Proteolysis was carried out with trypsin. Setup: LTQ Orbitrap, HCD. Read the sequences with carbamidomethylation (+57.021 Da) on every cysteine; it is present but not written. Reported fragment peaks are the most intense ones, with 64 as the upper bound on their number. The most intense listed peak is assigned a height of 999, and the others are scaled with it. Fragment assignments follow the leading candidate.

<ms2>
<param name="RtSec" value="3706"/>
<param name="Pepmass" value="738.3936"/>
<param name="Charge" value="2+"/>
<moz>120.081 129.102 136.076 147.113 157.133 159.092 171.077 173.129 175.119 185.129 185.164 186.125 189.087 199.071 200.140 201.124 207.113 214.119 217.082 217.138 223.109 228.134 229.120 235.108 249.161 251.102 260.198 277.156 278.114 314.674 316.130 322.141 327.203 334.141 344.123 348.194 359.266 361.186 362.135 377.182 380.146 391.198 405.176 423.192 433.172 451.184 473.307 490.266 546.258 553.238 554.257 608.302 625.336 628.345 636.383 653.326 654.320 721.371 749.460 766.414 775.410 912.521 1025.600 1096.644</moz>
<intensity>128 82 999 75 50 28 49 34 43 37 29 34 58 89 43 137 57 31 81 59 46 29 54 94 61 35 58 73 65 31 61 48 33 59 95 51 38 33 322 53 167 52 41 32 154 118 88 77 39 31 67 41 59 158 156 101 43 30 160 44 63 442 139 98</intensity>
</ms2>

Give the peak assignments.
mz,ion
147.113,y1
260.198,y2
359.266,y3
473.307,y4
749.460,y6
912.521,y7
1025.600,y8
1096.644,y9
217.082,b2
380.146,b3
451.184,b4
129.102,y1-H2O
199.071,b2-H2O
362.135,b3-H2O
433.172,b4-H2O
546.258,b5-H2O
189.087,a2
423.192,a4
157.133,internal AI-CO
185.129,internal AI
186.125,internal NV-CO
207.113,internal YA-CO
214.119,internal NV
223.109,internal SY-CO
235.108,internal YA
249.161,internal IY-CO
251.102,internal SY
277.156,internal IY
278.114,internal YN
322.141,internal SYA
327.203,internal NVL
348.194,internal YAI
377.182,internal YNV
391.198,internal IYN
490.266,internal IYNV
136.076,Y immonium

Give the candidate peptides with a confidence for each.
#1 ESYAIYIYNVLK (firm)

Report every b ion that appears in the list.
b2, b3 and b4.

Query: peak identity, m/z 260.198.
m/z: 260.198 | Ion: y2 | Description: the last 2 residues (LK), charge 1+

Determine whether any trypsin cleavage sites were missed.
It has none.

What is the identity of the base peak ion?
The signal at m/z 136.076 is annotated Y immonium: the immonium ion of tyrosine.